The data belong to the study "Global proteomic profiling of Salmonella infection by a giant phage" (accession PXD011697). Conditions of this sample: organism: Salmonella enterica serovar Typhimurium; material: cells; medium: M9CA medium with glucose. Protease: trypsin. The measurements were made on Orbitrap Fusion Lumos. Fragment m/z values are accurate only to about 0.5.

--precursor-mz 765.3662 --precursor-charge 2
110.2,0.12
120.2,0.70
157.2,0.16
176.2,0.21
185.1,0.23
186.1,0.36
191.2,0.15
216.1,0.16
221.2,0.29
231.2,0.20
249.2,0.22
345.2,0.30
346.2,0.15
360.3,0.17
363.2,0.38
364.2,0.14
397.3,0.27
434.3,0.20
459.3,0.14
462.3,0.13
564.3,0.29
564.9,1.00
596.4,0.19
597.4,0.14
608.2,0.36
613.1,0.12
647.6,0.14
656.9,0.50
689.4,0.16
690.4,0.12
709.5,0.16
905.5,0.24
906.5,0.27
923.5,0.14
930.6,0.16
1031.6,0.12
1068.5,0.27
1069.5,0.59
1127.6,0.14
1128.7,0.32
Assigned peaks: y3 at 397.3; y5 at 689.4; y7 at 905.5; y8 at 1068.5; b2 at 249.2; b3 at 363.2; b4 at 462.3; b2-H2O at 231.2; b3-H2O at 345.2; a2 at 221.2; a4 at 434.3; immonium H at 110.2
Leading candidate: FTNVYTDYEHLK
Assignment confidence: 0.99
Monoisotopic mass: 1528.7198 Da; Matched intensity: 28%; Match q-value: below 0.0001; Measured neutral mass: 1528.718 Da; Order taken from the database: F1-T2, T6-D7, Y8-E9, H10-K12